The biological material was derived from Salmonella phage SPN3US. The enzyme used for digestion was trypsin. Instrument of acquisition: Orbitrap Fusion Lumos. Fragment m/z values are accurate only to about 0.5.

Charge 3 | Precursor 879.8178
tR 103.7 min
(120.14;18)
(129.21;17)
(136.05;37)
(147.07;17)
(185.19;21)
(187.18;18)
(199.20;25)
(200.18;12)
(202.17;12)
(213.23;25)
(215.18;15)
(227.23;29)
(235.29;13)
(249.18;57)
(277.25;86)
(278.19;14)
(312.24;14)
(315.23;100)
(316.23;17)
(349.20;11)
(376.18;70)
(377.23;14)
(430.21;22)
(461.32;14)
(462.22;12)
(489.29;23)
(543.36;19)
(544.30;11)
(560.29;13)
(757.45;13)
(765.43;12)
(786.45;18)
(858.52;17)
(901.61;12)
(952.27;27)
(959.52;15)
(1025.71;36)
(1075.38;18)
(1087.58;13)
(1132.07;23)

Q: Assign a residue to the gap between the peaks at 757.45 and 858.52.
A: The residue matching the gap of 101.07 is threonine (T), residue mass 101.05.

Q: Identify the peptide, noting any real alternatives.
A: LYVLVFTTEKDLQQTTTLLDPAK 99%

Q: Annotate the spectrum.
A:
y_3	315.23
b_2	277.25
b_3	376.18
a_2	249.18
immonium Y	136.05
y_18^2+	1025.71
y_17^2+	952.27
b_4	489.29
y_20^2+	1132.07
y_4	430.21
y_5	543.36
y_19^2+	1075.38
immonium F	120.14
y_14^2+	786.45
y_1	147.07
y_8	858.52
y_9	959.52
b_3 M+1	377.23
a_4	461.32
y_10	1087.58
y_7	757.45
y_16^2+	901.61